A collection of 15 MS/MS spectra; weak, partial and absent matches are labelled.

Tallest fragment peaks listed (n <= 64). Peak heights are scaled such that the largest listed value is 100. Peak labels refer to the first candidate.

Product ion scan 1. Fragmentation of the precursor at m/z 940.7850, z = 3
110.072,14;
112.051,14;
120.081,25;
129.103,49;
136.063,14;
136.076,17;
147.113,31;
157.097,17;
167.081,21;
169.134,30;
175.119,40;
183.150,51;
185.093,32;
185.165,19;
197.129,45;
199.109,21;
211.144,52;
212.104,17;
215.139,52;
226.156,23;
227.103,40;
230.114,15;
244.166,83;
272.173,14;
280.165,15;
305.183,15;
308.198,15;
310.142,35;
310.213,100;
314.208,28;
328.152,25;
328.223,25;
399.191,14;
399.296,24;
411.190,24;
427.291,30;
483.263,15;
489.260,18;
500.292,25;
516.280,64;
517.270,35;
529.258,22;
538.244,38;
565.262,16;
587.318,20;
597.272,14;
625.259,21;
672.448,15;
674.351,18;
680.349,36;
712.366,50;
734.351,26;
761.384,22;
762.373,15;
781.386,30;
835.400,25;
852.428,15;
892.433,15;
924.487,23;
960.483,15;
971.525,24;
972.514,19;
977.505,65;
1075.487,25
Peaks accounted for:
147.113: y1
244.166: y2
500.292: y4
712.366: y6
1075.487: y9
538.244: y9^2+
852.428: b8
129.103: y1-H2O
226.156: y2-H2O
483.263: y4-NH3
781.386: y7-H3PO4
977.505: y9-H3PO4
489.260: y9-H3PO4^2+
625.259: b6-NH3
835.400: b8-NH3
215.139: a2
308.198: int. PLP
310.142: int. PET-H2O
328.152: int. PET
399.191: int. PETA
411.190: int. PSPE
Peptide candidates:
1) LENNGNPLPLPSPETATPVS[+79.9663]PDQQPK 0.90
Cleavages seen: 6 of 25 | Order not fixed by the main ion series: L1-L8, P9-T17, P18-S20, P21-D22

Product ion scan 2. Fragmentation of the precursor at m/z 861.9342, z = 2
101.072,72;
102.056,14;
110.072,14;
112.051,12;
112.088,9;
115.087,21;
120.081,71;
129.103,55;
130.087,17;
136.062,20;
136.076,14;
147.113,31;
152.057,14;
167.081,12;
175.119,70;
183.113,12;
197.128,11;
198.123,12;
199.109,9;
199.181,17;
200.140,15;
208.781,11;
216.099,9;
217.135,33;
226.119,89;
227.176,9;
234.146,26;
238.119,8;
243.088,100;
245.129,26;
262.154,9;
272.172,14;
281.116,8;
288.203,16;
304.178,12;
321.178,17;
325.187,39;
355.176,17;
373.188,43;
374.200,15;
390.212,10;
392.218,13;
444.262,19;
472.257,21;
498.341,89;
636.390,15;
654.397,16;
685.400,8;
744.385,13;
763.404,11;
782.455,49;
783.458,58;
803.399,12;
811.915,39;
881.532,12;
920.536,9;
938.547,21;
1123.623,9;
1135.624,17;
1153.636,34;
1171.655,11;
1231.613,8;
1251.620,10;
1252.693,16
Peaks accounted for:
175.119: y1
288.203: y2
498.341: y4
1251.620: y11
245.129: b2
373.188: b3
472.257: b4
654.397: y6-H3PO4
938.547: y9-H3PO4
1153.636: y11-H3PO4
1252.693: y12-H3PO4
355.176: b3-H2O
217.135: a2
444.262: a4
325.187: int. PQV
101.072: immonium Q
112.088: immonium R-NH3
120.081: immonium F
Peptide candidates:
1) FPQVSQGQVSS[+79.9663]PIIR 0.60
2) FPQVSQGQVS[+79.9663]SPIIR 0.40
Localization is not certain.

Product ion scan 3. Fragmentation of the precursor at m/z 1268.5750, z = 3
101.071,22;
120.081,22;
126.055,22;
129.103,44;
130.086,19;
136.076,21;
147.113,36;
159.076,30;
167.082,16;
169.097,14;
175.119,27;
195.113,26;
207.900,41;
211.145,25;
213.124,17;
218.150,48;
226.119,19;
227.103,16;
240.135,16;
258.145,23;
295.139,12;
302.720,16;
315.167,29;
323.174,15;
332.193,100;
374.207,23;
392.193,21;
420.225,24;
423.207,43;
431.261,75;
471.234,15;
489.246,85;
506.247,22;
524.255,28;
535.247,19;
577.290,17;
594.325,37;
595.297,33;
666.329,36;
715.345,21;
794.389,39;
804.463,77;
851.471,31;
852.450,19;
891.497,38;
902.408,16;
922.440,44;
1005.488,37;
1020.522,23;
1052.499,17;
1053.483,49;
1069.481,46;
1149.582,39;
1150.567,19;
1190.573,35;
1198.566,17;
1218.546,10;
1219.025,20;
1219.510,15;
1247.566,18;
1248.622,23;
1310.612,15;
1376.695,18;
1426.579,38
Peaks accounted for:
147.113: y1
218.150: y2
332.193: y3
431.261: y4
594.325: y5
804.463: y7
891.497: y8
1149.582: y10
1376.695: y13
1247.566: y23^2+
159.076: b2
258.145: b3
1310.612: b13
129.103: y1-H2O
130.086: y1-NH3
315.167: y3-NH3
1198.566: y23-H3PO4^2+
240.135: b3-H2O
323.174: int. PPQ
374.207: int. PLY
420.225: int. PPPQ
423.207: int. PPPM
524.255: int. PPPMT
101.071: immonium Q
136.076: immonium Y
Peptide candidates:
1) SAVPPPMTAAQQMPPPQS[+79.9663]PEM[+15.9949]ASGAVEESPLYVNAK 0.50
2) SAVPPPMTAAQQMPPPQSPEM[+15.9949]AS[+79.9663]GAVEESPLYVNAK 0.30
3) SAVPPPM[+15.9949]TAAQQMPPPQS[+79.9663]PEMASGAVEESPLYVNAK 0.05
4) anything else 0.15
Localization is not certain.

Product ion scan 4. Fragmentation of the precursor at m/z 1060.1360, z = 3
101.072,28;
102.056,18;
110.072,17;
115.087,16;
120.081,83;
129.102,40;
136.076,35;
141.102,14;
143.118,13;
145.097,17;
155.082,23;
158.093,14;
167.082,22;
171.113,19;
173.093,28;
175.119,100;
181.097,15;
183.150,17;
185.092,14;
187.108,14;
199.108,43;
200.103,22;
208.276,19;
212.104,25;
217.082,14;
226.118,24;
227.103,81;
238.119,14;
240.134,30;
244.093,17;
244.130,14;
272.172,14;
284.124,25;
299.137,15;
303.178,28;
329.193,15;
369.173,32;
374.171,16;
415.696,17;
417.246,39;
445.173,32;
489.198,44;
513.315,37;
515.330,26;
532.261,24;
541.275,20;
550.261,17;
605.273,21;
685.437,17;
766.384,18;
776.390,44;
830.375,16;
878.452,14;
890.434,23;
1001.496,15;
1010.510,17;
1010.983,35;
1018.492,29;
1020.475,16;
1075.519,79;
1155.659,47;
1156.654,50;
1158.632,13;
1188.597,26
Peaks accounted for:
175.119: y1
417.246: y3
776.390: y6
890.434: y7
1018.492: y9
1075.519: y10
1188.597: y11
550.261: b4
1020.475: b9
158.093: y1-NH3
102.056: a1
226.118: int. VSG-H2O
244.130: int. VSG
120.081: immonium F
136.076: immonium Y
Peptide candidates:
1) EYTRPSTANS[+79.9663]DAASVSGSEIGGANPFDLER 0.55
2) EYTRPSTANSDAAS[+79.9663]VSGSEIGGANPFDLER 0.10
3) EYTRPS[+79.9663]TANSDAASVSGSEIGGANPFDLER 0.10
4) EYTRPST[+79.9663]ANSDAASVSGSEIGGANPFDLER 0.05
5) anything else 0.20
Localization is not certain.

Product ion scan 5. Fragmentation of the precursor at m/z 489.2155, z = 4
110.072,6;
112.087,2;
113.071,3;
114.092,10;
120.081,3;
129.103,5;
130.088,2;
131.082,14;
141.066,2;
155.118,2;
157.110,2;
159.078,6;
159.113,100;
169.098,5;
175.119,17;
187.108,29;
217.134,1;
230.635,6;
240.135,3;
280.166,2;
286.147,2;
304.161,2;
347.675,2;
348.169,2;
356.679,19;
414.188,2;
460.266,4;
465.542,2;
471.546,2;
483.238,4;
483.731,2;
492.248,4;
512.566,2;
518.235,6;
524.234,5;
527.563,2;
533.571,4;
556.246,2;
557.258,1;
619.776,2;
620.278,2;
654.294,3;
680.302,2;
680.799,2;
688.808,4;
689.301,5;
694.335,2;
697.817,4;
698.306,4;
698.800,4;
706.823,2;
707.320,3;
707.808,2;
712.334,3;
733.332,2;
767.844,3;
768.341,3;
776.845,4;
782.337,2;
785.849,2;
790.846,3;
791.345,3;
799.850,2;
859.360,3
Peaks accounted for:
175.119: y1
304.161: y2
460.266: y3
230.635: y3^2+
356.679: y5^2+
414.188: y6^2+
492.248: y7^2+
187.108: b2
157.110: y1-H2O
286.147: y2-H2O
694.335: y5-H2O
347.675: y5-H2O^2+
348.169: y5-NH3^2+
483.238: y7-H2O^2+
483.731: y7-NH3^2+
619.776: y10-H2O^2+
620.278: y10-NH3^2+
706.823: y12-H3PO4^2+
785.849: y14-H3PO4^2+
169.098: b2-H2O
698.800: b14-H3PO4^2+
159.113: a2
131.082: int. SA-CO
141.066: int. SA-H2O
159.078: int. SA
110.072: immonium H
112.087: immonium R-NH3
707.320: y12-H3PO4^2+ isotope
Peptide candidates:
1) SVVSAS[+79.9663]SASDRDHDRER 0.35
2) SVVSASSAS[+79.9663]DRDHDRER 0.30
3) SVVSASS[+79.9663]ASDRDHDRER 0.25
4) SVVS[+79.9663]ASSASDRDHDRER 0.05
Localization is not certain.

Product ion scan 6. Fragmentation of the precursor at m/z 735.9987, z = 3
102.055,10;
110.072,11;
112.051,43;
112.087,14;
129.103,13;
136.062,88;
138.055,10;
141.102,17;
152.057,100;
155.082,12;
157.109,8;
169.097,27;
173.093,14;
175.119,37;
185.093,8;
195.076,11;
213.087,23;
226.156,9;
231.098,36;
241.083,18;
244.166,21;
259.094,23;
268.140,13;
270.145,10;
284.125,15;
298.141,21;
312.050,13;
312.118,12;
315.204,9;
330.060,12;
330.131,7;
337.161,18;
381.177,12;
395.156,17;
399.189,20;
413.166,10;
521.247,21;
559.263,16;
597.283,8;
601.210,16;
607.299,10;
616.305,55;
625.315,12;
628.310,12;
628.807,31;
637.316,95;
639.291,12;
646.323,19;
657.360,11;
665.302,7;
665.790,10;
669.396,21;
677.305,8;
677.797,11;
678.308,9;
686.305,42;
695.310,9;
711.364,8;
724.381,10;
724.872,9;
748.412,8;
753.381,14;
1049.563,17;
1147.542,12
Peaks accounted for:
244.166: y2
315.204: y3
669.396: y6
1147.542: y10
259.094: b2
330.131: b3
129.103: y1-H2O
226.156: y2-H2O
1049.563: y10-H3PO4
724.381: y14-H3PO4^2+
241.083: b2-H2O
312.118: b3-H2O
413.166: b4-H2O
102.055: a1
231.098: a2
Peptide candidates:
1) EEATETPAETPAET[+79.9663]PKEAPK 0.90
Cleavages seen: 6 of 19 | Order not fixed by the main ion series: T4-T10, P11-T14, P15-E17, P19-K20

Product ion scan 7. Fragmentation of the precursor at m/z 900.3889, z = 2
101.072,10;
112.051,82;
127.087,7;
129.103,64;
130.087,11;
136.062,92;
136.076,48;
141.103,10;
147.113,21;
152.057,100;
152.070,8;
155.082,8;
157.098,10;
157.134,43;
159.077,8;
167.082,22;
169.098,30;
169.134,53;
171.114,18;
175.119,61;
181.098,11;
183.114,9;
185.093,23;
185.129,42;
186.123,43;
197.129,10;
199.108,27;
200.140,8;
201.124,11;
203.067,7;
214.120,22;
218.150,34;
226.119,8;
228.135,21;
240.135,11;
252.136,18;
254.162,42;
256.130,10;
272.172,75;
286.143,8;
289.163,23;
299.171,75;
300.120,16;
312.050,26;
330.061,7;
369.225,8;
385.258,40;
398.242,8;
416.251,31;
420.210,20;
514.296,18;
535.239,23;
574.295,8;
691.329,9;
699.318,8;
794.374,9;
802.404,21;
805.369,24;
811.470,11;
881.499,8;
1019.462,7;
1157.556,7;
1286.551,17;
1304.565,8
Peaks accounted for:
147.113: y1
218.150: y2
420.210: y4
535.239: y5
691.329: y7
805.369: y8
1019.462: y10
185.129: b2
299.171: b3
398.242: b4
129.103: y1-H2O
130.087: y1-NH3
200.140: y2-H2O
201.124: y2-NH3
1304.565: y13-H3PO4
157.134: a2
Peptide candidates:
1) ALNVT[+79.9663]SDDVNGVDSDAK 0.75
2) ALNVTS[+79.9663]DDVNGVDSDAK 0.25
Localization is not certain.

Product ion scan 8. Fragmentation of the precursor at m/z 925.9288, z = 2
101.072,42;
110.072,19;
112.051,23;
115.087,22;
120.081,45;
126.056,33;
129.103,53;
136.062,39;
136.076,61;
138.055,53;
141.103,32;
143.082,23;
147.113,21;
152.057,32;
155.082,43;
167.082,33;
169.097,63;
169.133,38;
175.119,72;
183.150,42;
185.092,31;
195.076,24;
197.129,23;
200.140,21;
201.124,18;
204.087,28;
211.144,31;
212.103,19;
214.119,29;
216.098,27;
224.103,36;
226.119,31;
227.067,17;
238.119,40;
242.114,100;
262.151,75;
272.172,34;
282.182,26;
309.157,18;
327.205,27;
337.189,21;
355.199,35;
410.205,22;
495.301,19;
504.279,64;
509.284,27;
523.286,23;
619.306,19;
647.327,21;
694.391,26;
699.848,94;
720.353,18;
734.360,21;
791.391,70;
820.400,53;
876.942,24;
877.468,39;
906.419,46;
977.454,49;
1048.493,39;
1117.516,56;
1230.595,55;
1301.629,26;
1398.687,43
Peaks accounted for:
175.119: y1
262.151: y2
504.279: y4
619.306: y5
720.353: y6
791.391: y7
906.419: y8
977.454: y9
1048.493: y10
211.144: b2
355.199: b4
523.286: b6
1117.516: y11-H3PO4
1230.595: y12-H3PO4
1301.629: y13-H3PO4
1398.687: y14-H3PO4
699.848: y14-H3PO4^2+
820.400: y17-H3PO4^2+
337.189: b4-H2O
183.150: a2
327.205: a4
876.942: parent-H3PO4^2+
115.087: int. AA-CO
141.103: int. PA-CO
143.082: int. AA
155.082: int. PG
167.082: int. SP-H2O
169.097: int. PA
185.092: int. SP
224.103: int. PGS-H2O
242.114: int. PGS
282.182: int. PAL
410.205: int. PGSPA
Peptide candidates:
1) IPGSPALS[+79.9663]AADATDLESR 0.99
Cleavages seen: 12 of 17 | Order not fixed by the main ion series: I1-P2, G3-S4, P5-A6, L7-S8, L15-E16

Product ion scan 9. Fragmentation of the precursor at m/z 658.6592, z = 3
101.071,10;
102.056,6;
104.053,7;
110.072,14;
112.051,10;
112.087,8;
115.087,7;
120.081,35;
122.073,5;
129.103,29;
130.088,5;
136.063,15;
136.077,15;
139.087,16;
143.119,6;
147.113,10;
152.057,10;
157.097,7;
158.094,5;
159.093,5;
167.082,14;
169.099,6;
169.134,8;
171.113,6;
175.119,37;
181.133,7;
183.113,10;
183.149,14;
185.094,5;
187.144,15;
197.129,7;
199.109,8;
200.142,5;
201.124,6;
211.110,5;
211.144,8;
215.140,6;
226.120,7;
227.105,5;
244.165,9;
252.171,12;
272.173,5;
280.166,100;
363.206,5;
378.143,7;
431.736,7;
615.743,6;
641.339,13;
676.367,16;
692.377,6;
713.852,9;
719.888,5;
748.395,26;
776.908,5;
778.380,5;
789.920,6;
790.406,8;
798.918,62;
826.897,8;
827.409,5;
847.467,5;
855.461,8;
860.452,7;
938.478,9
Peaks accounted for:
175.119: y1
641.339: y6
676.367: y12^2+
719.888: y13^2+
748.395: y14^2+
798.918: y15^2+
855.461: y16^2+
378.143: b3
158.094: y1-NH3
938.478: y9-NH3
789.920: y15-H2O^2+
790.406: y15-NH3^2+
167.082: b2-H3PO4
280.166: b3-H3PO4
157.097: int. SP-CO
169.099: int. PA
183.149: int. PL-CO
185.094: int. SP
187.144: int. LT-CO
197.129: int. LT-H2O
211.144: int. PL
215.140: int. LT
112.087: immonium R-NH3
159.093: immonium W
Peptide candidates:
1) S[+79.9663]PLTGSPLWASRPSPANR 0.90
Cleavages seen: 7 of 17 | Order not fixed by the main ion series: S1-P2, P7-R12, P13-N17

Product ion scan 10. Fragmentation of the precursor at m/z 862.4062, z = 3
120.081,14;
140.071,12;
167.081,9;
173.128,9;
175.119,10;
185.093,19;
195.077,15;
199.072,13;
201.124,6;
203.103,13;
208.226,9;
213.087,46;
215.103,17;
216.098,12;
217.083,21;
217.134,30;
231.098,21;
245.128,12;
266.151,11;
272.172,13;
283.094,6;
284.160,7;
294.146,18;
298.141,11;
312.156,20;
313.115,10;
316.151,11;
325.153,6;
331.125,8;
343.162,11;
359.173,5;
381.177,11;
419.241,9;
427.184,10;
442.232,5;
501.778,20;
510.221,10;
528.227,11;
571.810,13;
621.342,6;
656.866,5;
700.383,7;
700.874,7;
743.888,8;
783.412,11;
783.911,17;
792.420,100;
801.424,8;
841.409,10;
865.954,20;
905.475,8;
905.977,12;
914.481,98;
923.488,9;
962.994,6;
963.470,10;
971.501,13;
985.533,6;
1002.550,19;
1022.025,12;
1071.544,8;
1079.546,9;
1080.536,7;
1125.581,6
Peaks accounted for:
175.119: y1
272.172: y2
419.241: y3
1002.550: y9
501.778: y9^2+
841.409: y16^2+
963.470: y18^2+
231.098: b2
571.810: y11-H3PO4^2+
621.342: y12-H3PO4^2+
656.866: y13-H3PO4^2+
700.383: y14-H3PO4^2+
743.888: y15-H3PO4^2+
792.420: y16-H3PO4^2+
865.954: y17-H3PO4^2+
914.481: y18-H3PO4^2+
971.501: y19-H3PO4^2+
1022.025: y20-H3PO4^2+
1079.546: y21-H3PO4^2+
213.087: b2-H2O
312.156: b3-H2O
427.184: b4-H2O
528.227: b5-H2O
203.103: a2
167.081: int. PS-H2O
173.128: int. TV-CO
185.093: int. PS
199.072: int. DT-H2O
201.124: int. TV
215.103: int. VD
216.098: int. TN
217.083: int. DT
217.134: int. PF-CO
245.128: int. PF
298.141: int. TVD-H2O
313.115: int. DTN-H2O
316.151: int. TVD
331.125: int. DTN
343.162: int. PSSA
359.173: int. NPF
442.232: int. PSSAV
120.081: immonium F
Peptide candidates:
1) ETVDTNPFPSSAVAS[+79.9663]PTTAGRFPR 0.99
Cleavages seen: 7 of 23 | Order not fixed by the main ion series: E1-T2, V3-N6, P7-F8, P9-S15, P16-R21

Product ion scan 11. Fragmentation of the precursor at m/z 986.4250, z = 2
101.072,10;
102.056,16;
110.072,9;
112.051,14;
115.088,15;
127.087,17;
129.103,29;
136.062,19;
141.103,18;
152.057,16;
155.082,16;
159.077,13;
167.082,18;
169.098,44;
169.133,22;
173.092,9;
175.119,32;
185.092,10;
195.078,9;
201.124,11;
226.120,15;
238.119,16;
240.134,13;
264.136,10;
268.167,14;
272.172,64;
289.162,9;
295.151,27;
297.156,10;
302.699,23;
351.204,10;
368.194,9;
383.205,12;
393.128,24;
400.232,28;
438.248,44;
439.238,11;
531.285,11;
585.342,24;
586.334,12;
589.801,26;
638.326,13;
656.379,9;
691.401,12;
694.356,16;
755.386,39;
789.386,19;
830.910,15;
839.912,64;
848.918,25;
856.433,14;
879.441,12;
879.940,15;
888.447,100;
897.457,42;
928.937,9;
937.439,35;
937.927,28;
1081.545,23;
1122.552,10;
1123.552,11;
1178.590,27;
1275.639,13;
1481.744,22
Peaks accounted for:
175.119: y1
400.232: y4
586.334: y6
439.238: y8^2+
1122.552: y11
1481.744: y14
383.205: y4-NH3
393.128: b3-H3PO4
937.439: parent-H3PO4^2+
101.072: immonium Q
1123.552: y11 isotope
Peptide candidates:
1) S[+79.9663]RS[+79.9663]PVYGTSYQSVPAGR 0.90
Cleavages seen: 6 of 16 | Order not fixed by the main ion series: S1-S3, P4-Y6, G7-S9, Y10-Q11, S12-V13, P14-G16

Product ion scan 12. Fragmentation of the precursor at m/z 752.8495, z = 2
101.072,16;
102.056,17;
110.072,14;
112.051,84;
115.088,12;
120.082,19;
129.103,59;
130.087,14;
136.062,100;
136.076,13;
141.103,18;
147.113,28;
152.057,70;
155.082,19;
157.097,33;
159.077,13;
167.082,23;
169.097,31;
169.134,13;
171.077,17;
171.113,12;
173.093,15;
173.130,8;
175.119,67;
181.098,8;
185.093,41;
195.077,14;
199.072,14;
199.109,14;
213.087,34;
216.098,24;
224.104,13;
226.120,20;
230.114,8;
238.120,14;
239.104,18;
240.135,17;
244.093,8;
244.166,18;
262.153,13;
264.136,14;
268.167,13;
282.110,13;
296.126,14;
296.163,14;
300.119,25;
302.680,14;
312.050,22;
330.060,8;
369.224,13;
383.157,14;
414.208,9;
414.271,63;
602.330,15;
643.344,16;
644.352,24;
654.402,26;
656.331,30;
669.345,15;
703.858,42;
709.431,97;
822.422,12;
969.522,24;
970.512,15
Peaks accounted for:
147.113: y1
414.271: y4
709.431: y7
185.093: b2
300.119: b3
129.103: y1-H2O
130.087: y1-NH3
167.082: b2-H2O
282.110: b3-H2O
383.157: b4-H2O
157.097: a2
703.858: parent-H3PO4^2+
268.167: int. PGI
296.163: int. PPT
102.056: immonium E
Peptide candidates:
1) SPDTES[+79.9663]VPPTPGIK 0.60
2) SPDT[+79.9663]ESVPPTPGIK 0.20
3) S[+79.9663]PDTESVPPTPGIK 0.05
Localization is not certain.

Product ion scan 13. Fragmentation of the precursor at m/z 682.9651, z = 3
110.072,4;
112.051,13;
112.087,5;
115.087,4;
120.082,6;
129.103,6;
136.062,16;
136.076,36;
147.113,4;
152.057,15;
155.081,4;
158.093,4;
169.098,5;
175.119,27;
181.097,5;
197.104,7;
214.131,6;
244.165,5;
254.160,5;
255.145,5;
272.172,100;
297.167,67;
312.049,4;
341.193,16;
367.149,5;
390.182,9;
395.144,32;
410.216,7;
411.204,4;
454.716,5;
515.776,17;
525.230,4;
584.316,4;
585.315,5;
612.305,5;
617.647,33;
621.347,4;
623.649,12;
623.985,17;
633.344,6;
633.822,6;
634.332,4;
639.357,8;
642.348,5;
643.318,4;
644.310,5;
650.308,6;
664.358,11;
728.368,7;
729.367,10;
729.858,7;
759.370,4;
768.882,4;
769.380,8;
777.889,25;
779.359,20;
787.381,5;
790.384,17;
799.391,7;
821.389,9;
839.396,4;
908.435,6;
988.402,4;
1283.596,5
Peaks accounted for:
175.119: y1
272.172: y2
779.359: y6
390.182: y6^2+
214.131: b2
395.144: b3
158.093: y1-NH3
254.160: y2-H2O
255.145: y2-NH3
341.193: y3-H3PO4
515.776: y9-H3PO4^2+
729.367: y14-H3PO4^2+
777.889: y15-H3PO4^2+
197.104: b2-NH3
297.167: b3-H3PO4
821.389: b9-H3PO4
454.716: b10-H3PO4^2+
367.149: a3
650.308: parent-H3PO4^3+
155.081: int. PG
525.230: int. PPGASD
112.087: immonium R-NH3
136.076: immonium Y
Peptide candidates:
1) GRT[+79.9663]PPGASDSYVPSRS[+79.9663]PR 0.90
2) GRT[+79.9663]PPGASDSYVPS[+79.9663]RSPR 0.05
Localization is not certain.
Cleavages seen: 5 of 17 | Order not fixed by the main ion series: G1-R2, P4-V12, P13-S16

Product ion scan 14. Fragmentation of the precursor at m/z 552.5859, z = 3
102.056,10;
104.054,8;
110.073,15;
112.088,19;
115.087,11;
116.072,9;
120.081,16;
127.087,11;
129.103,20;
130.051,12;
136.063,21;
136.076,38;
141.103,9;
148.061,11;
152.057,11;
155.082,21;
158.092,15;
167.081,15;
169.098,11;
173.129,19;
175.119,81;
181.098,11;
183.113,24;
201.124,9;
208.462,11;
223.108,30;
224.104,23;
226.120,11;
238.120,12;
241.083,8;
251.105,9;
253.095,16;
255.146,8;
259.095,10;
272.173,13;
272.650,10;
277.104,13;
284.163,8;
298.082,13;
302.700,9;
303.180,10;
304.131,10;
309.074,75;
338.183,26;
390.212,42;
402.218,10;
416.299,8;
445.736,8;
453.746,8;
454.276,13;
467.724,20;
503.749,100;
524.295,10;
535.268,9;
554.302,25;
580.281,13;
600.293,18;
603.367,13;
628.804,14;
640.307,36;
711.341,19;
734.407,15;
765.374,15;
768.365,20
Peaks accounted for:
175.119: y1
303.180: y3
390.212: y4
640.307: y6
711.341: y7
768.365: y8
201.124: b2
158.092: y1-NH3
535.268: y5-H2O
467.724: y10-H3PO4^2+
580.281: y13-H3PO4^2+
628.804: y14-H3PO4^2+
183.113: b2-H2O
284.163: b3-H2O
173.129: a2
226.120: int. GPA
112.088: immonium R-NH3
136.076: immonium Y
Peptide candidates:
1) ISTPGPAS[+79.9663]PGASYSAGR 0.99
Cleavages seen: 7 of 16 | Order not fixed by the main ion series: I1-S2, T3-P9, S12-Y13, A15-G16

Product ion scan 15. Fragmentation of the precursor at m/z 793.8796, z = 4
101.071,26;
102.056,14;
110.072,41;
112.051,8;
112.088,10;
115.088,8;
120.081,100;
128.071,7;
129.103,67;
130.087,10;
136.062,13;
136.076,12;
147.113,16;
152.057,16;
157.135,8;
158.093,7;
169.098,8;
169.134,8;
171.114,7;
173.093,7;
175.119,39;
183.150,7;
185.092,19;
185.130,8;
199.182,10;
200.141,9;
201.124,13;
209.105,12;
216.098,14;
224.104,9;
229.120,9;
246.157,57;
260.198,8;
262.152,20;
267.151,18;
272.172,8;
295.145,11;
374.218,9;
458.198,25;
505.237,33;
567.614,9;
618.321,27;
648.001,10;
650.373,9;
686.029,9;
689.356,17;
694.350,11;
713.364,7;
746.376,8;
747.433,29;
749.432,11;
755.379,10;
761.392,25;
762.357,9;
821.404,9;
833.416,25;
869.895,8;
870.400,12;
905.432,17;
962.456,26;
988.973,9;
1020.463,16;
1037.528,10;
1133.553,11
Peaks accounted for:
175.119: y1
246.157: y2
505.237: y5
618.321: y6
689.356: y7
905.432: y9
1020.463: y10
1133.553: y11
458.198: b4
158.093: y1-NH3
694.350: b12-H3PO4^2+
101.071: immonium Q
102.056: immonium E
112.088: immonium R-NH3
Peptide candidates:
1) DARDPERPRPQS[+79.9663]PTDKILDSEALSGDAR 0.85
2) anything else 0.15
Cleavages seen: 9 of 27 | Order not fixed by the main ion series: D1-D4, P5-I17, S20-E21, S24-D26

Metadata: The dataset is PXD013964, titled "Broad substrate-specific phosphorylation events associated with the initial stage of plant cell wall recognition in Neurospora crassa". Source organism: Neurospora crassa. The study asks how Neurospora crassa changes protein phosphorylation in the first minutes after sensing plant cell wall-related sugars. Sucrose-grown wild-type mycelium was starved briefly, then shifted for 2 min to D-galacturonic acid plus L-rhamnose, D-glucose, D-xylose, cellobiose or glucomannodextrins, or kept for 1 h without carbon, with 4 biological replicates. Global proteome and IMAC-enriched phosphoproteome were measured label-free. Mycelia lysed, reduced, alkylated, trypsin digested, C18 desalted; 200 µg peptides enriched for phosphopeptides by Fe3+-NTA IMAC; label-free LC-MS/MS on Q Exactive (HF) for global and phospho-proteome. Digestion enzyme: trypsin.